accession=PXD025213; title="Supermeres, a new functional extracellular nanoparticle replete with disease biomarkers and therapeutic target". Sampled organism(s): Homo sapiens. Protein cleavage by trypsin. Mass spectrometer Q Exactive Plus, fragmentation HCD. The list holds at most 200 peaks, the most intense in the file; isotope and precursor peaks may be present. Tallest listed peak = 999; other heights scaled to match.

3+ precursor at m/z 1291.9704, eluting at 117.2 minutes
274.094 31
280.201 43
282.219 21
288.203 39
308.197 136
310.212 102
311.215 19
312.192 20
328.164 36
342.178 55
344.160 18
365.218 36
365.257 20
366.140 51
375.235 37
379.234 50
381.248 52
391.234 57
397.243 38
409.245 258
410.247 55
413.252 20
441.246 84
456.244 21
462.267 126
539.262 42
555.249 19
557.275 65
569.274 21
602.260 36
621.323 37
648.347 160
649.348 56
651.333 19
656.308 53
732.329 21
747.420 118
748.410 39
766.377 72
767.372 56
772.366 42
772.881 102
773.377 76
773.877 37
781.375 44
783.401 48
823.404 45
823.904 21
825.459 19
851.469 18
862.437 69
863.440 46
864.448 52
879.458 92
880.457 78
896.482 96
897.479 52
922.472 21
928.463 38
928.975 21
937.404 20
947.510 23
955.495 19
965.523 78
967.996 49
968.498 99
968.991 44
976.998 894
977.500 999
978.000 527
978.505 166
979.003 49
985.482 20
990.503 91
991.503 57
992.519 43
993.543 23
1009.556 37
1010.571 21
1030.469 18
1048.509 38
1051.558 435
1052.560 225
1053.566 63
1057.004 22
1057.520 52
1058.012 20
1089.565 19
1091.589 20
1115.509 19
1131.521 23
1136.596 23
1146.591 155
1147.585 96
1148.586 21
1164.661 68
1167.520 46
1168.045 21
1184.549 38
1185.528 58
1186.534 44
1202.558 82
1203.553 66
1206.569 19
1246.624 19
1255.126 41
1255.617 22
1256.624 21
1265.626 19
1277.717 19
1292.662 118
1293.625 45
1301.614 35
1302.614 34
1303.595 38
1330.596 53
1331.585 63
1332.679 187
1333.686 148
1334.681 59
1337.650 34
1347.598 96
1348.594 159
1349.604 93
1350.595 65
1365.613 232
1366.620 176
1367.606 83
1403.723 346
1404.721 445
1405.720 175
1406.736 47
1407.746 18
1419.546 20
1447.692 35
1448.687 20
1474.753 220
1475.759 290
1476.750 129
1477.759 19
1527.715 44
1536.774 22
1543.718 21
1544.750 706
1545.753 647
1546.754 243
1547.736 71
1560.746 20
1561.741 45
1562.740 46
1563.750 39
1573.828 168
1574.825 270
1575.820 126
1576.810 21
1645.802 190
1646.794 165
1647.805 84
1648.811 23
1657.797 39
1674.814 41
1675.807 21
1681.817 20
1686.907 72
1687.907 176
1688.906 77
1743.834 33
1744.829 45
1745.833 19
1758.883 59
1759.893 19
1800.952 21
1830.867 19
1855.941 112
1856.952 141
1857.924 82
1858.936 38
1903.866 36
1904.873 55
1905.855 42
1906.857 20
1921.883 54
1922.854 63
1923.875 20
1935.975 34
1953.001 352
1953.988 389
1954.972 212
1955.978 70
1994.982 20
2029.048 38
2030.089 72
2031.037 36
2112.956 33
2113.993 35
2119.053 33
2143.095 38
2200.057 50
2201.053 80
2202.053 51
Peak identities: 288.20 -> y(2), 308.20 -> PPL internal, 310.21 -> PVI internal, 311.22 -> PVI internal 13C, 312.19 -> PLT internal, 344.16 -> GNTA internal, 375.24 -> y(3), 397.24 -> PVIS internal, 409.25 -> PPLT internal, 410.25 -> PPLT internal 13C, 462.27 -> y(4), 557.28 -> PVISC(cam) internal, 602.26 -> PVM(ox)SGN internal, 621.32 -> PPLTPD internal, 648.35 -> y(5), 649.35 -> y(5) 13C, 747.42 -> y(6), 772.37 -> b(8), 772.88 -> y(13)^2, 773.38 -> y(13)^2 13C, 773.88 -> y(13)^2 13C2, 823.40 -> y(14)^2, 823.90 -> y(14)^2 13C, 862.44 -> y(7), 863.44 -> y(7) 13C, 928.46 -> y(16)^2, 968.00 -> y(17)-H2O^2, 968.50 -> y(17)-H2O^2 13C, 968.99 -> y(17)-H2O^2 13C2, 977.00 -> y(17)^2, 977.50 -> y(17)^2 13C, 978.00 -> y(17)^2 13C2, 978.51 -> y(17)^2 13C3, 990.50 -> y(8), 991.50 -> y(8) 13C, 1030.47 -> b(11), 1048.51 -> y(18)-NH3^2, 1057.00 -> y(18)^2, 1089.57 -> y(9), 1131.52 -> b(12), 1146.59 -> y(10), 1147.59 -> y(10) 13C, 1148.59 -> y(10) 13C2, 1184.55 -> b(13)-H2O, 1185.53 -> b(13)-NH3, 1186.53 -> b(13)-NH3 13C, 1202.56 -> b(13), 1203.55 -> b(13) 13C, 1246.62 -> y(22)-NH3^2, 1255.13 -> y(22)^2, 1255.62 -> y(22)^2 13C, 1301.61 -> b(14)-CH4SO, 1302.61 -> b(14)-CH4SO 13C, 1332.68 -> y(11), 1333.69 -> y(11) 13C, 1334.68 -> y(11) 13C2, 1347.60 -> b(14)-H2O, 1348.59 -> b(14)-NH3, 1349.60 -> b(14)-NH3 13C, 1365.61 -> b(14), 1366.62 -> b(14) 13C, 1447.69 -> y(12), 1448.69 -> y(12) 13C, 1527.72 -> y(13)-NH3, 1543.72 -> b(16)-H2O, 1544.75 -> y(13), 1545.75 -> y(13) 13C, 1546.75 -> y(13) 13C2, 1561.74 -> b(16), 1562.74 -> b(16) 13C, 1563.75 -> b(16) 13C2, 1645.80 -> y(14), 1646.79 -> y(14) 13C, 1647.81 -> y(14) 13C2, 1648.81 -> y(14) 13C3, 1657.80 -> b(17)-NH3, 1674.81 -> b(17), 1675.81 -> b(17) 13C, 1743.83 -> b(18)-H2O, 1744.83 -> b(18)-NH3, 1745.83 -> b(18)-NH3 13C, 1758.88 -> y(15), 1759.89 -> y(15) 13C, 1855.94 -> y(16), 1856.95 -> y(16) 13C, 1903.87 -> b(19)-H2O, 1904.87 -> b(19)-NH3, 1921.88 -> b(19), 1935.98 -> y(17)-NH3, 1953.00 -> y(17), 1953.99 -> y(17) 13C, 2200.06 -> y(19), 2201.05 -> y(19) 13C, 2202.05 -> y(19) 13C2
Rank 1: SNGLGPVM(ox)SGNTAYPVISC(cam)PPLTPDWGVQDVWSSLR
Probability: 0.99
Other contenders: nothing close
Modifications: oxidation on M8 and carbamidomethylation on C19
Elemental formula: C171H261N45O54S2
Monoisotopic mass: 3872.8502 Da
Precursor mass error: +10.1 ppm
Explained intensity: 60%
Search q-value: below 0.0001
Looks chimeric with: INNVIDNLIVAPGTFEVQIEEVR (2+, m/z 1291.71): 342.18 -> b(3), 441.25 -> b(4), 783.40 -> b(7), 896.48 -> b(8), 1403.72 -> y(12), 1474.75 -> y(13), 1573.83 -> y(14), 1686.91 -> y(15)